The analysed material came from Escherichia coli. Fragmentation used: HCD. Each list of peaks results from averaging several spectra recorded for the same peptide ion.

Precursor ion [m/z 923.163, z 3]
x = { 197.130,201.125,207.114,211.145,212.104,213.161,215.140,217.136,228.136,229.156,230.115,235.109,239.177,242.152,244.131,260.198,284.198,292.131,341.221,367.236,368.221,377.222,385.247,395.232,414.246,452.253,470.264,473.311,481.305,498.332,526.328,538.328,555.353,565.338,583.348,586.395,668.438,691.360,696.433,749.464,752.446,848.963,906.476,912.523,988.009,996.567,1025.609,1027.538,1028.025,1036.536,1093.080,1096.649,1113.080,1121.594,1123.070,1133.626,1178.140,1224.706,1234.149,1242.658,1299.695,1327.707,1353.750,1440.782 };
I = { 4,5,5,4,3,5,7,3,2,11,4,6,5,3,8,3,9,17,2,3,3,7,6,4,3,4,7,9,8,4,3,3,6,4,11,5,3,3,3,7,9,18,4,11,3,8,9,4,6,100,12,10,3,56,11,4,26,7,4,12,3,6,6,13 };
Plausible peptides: {"IGLELGLPYDMLYRHPFPGPGLGVR": 0.99}
Mods: none; Molecular formula: C130H199N33O32S; Calculated monoisotopic mass: 2766.4680 Da; Share of listed intensity explained: 60%; Backbone bonds with an ion: 12 of 24; Protein: GMP synthase [glutamine-hydrolyzing] (guaA, P04079); Residues: 387-411; Organism: Escherichia coli
Labelled peaks: y8+ at 752.446 | y10+ at 996.567 | y11+ at 1133.626 | y15++ at 848.963 | y16++ at 906.476 | y17++ at 988.009 | y18++ at 1036.536 | y19++ at 1093.080 | y20++ at 1121.594 | y21++ at 1178.140 | y22++ at 1242.658 | y24++ at 1327.707 | b3+ at 284.198 | b5+ at 526.328 | b6+ at 583.348 | b7+ at 696.433 | y18-H2O++ at 1027.538 | y18-NH3++ at 1028.025 | y20-NH3++ at 1113.080 | y22-NH3++ at 1234.149 | b4-H2O+ at 395.232 | b6-H2O+ at 565.338 | a5+ at 498.332 | a6+ at 555.353 | a7+ at 668.438 | internal LP at 211.145 | internal GPG at 212.104 | internal GLG at 228.136